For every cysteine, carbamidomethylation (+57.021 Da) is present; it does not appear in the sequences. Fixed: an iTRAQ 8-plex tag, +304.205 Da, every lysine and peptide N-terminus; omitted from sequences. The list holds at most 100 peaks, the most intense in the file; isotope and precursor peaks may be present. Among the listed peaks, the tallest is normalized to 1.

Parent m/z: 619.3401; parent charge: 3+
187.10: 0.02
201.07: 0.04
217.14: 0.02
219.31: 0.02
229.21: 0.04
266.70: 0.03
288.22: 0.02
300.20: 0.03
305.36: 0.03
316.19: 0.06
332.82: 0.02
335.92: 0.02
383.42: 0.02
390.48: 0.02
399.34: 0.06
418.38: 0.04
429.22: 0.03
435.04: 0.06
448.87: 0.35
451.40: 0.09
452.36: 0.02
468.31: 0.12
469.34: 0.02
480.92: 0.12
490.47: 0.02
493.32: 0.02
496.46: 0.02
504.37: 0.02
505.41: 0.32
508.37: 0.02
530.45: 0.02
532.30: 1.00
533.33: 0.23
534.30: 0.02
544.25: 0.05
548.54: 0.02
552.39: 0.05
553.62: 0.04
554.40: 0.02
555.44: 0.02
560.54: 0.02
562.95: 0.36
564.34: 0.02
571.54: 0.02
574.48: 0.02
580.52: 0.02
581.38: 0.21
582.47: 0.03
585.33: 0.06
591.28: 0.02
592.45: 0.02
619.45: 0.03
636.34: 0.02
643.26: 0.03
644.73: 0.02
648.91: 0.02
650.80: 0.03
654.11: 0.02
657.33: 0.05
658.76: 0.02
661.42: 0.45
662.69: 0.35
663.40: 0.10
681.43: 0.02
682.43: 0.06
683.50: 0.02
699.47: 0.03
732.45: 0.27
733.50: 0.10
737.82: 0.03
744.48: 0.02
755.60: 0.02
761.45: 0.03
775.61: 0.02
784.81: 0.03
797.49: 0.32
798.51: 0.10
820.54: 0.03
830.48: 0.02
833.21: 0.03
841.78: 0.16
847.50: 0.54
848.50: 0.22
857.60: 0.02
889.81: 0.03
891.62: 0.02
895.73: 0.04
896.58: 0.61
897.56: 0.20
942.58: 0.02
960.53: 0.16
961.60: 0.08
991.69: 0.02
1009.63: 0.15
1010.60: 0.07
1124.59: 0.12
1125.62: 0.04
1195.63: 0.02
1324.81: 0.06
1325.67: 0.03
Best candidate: YITDVIDAEPFIR
Chance of being right: 99%
Modifications: only the fixed ones
Mass error: -2.7 ppm
Explained intensity: 78%
Bonds covered: 10 of 12
From protein: Kelch-like protein 12 (Klhl12, Q8R2H4)
Precursor neutral mass: 1854.998 Da
What each peak is: 532.30 y4; 266.70 y4++; 661.42 y5; 732.45 y6; 847.50 y7; 960.53 y8; 480.92 y8++; 468.31 b1; 581.38 b2; 682.43 b3; 797.49 b4; 896.58 b5; 448.87 b5++; 1009.63 b6; 505.41 b6++; 1124.59 b7; 562.95 b7++; 1195.63 b8; 1324.81 b9; 662.69 b9++; 841.78 b12++; 942.58 y8-H2O; 469.34 b1 13C; 533.33 y4 13C; 582.47 b2 13C; 683.50 b3 13C; 733.50 y6 13C; 798.51 b4 13C; 848.50 y7 13C; 897.56 b5 13C; 961.60 y8 13C; 1010.60 b6 13C; 1125.62 b7 13C; 1325.67 b9 13C

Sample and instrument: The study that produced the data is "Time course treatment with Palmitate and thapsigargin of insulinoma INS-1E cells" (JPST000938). Derived from Rattus rattus. Protease used: trypsin. MS2 spectra: CID, acquired on LTQ Orbitrap Velos. The fragment scans are low resolution (about ±0.5 m/z).